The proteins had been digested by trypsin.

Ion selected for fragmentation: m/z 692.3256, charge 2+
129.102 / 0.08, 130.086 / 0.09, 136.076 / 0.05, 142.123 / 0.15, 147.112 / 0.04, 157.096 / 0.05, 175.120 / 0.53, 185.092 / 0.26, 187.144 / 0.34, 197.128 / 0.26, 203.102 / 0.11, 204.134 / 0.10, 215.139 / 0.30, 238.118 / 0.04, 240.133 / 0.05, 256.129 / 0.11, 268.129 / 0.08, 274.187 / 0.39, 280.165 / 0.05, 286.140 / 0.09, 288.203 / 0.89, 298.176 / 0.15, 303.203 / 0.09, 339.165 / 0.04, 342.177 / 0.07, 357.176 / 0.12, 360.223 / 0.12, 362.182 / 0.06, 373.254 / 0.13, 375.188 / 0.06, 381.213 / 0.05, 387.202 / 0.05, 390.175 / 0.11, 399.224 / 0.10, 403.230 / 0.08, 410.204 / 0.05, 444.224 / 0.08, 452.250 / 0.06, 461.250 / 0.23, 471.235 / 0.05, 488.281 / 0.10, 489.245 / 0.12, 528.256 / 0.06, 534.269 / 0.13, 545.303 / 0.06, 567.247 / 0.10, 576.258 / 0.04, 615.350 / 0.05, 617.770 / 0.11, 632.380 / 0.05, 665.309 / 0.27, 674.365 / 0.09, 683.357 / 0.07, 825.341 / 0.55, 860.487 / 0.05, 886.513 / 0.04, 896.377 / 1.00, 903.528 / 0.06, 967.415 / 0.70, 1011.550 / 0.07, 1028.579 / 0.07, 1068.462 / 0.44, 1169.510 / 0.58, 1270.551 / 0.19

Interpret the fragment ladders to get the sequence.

Neutral precursor mass: 1382.637 Da, from m/z 692.3256 at charge 2+.

y ladder, starting at 19.018 for water plus a proton, read from the C-terminus:
y1 175.120: +156.102 = R
y2 288.203: +113.083 = L/I
y3 403.230: +115.027 = D
y4 534.269: +131.039 = M
y5 665.309: +131.040 = M
y6 825.341: +160.032 = C(+57.02)
y7 896.377: +71.036 = A
y8 967.415: +71.038 = A
y9 1068.462: +101.047 = T
y10 1169.510: +101.048 = T
y11 1270.551: +101.041 = T
Difference between MH+ and the last y ion: 113.09 = L/I

With a calculated mass of 1382.636 Da, ITTTAAC(cam)MMDLR is the matched peptide. The mass differences alone cannot distinguish L from I.

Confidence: 0.99
Interpreted peaks:
mz,ion
175.12,y1
185.09,int TT-18
187.14,a2
197.13,b2-18
203.10,int TT
215.14,b2
288.20,y2
298.18,b3-18
375.19,int TTTA
399.22,b4-18
403.23,y3
534.27,y4
576.26,y10-18^2+
665.31,y5
825.34,y6
896.38,y7
967.42,y8
1068.46,y9
1169.51,y10
1270.55,y11